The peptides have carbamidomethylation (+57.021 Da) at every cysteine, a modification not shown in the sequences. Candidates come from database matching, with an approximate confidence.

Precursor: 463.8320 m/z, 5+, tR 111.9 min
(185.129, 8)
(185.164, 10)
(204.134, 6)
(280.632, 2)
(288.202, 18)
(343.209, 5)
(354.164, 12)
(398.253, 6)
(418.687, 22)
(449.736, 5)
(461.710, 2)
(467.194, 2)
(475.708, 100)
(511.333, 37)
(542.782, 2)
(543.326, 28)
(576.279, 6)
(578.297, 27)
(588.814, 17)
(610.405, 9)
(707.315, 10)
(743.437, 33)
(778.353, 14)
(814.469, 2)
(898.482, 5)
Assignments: y2 +GK = 204.134, y8 = 898.482, y8(2+) = 449.736, y9(2+) +W = 542.782, y10(2+) +A = 578.297, b5(2+) = 280.632, b6 +F = 707.315, b6(2+) = 354.164, b7(2+) +E = 418.687, b8(2+) +N = 475.708, b8-NH3(2+) = 467.194, int LA = 185.129
Top hit: HIGHDFENPLAWSHNKVEGK - fairly high, 90%
Modified residues: none | Molecular formula: C104H151N31O30 | Mass error: -0.3 ppm | Explained intensity: 52% | Bond coverage: 8 of 19 | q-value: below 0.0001 | Precursor neutral mass: 2314.124 Da | Residues whose order the peaks leave open: H1-D5, P9-L10, S13-E18, G19-K20

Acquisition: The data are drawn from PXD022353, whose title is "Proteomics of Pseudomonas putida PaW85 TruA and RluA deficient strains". Species sampled: Pseudomonas putida KT2440. Sample details: strain: PaW85 (KT2440 isogenic); material: whole cells; genotype: wild type; medium: M9 glucose + casamino acids; time: mid-log phase. Digestion of the proteins employed trypsin. Spectra were acquired on LTQ Orbitrap XL.